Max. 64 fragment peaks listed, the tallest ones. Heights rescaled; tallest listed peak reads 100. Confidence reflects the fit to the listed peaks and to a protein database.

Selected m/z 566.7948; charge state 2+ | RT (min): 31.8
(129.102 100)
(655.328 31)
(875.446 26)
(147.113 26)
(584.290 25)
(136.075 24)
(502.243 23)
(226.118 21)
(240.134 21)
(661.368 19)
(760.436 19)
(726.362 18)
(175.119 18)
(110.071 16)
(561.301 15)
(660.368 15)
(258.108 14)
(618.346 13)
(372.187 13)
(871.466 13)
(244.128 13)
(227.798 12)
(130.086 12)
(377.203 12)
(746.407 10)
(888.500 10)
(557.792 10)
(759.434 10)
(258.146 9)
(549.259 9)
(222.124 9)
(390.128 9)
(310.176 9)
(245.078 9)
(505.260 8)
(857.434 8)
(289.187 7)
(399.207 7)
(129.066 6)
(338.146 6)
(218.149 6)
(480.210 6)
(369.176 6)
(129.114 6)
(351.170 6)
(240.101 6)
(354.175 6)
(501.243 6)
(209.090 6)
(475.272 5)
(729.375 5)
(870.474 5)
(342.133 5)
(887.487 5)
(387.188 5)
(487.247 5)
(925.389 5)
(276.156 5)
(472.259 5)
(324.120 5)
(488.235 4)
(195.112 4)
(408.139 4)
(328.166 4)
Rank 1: EKEQLQTEK, high, 99%
PTMs: none; Chemical formula: C47H81N13O19; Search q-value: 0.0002; Source protein: Calcium-binding and coiled-coil domain-containing protein 1 (Calcoco1, Q8CGU1); Observed mass: 1131.575 Da
Annotation: 129.102 -> y1-H2O, 875.446 -> y7, 147.113 -> y1, 240.134 -> b2-H2O, 618.346 -> y5, 244.128 -> y4-H2O^2, 130.086 -> y1-NH3, 377.203 -> y3, 746.407 -> y6, 557.792 -> precursor-H2O^2, 258.146 -> b2, 505.260 -> y4, 857.434 -> b7, 369.176 -> b3-H2O, 729.375 -> y6-NH3, 387.188 -> b3, 487.247 -> y4-H2O, 276.156 -> y2, 488.235 -> y4-NH3
Probable second peptide in the scan: EDYAAGQSHR/2 at m/z 567.25, with 175.119 -> y1, 245.078 -> b2, 399.207 -> y3, 408.139 -> b3, 584.290 -> y5, 655.328 -> y6, 726.362 -> y7

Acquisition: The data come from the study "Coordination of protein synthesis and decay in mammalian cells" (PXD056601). Sample origin: Mus musculus. The digesting enzyme was trypsin. The spectra come from Orbitrap Exploris 480, and fragmentation was by HCD.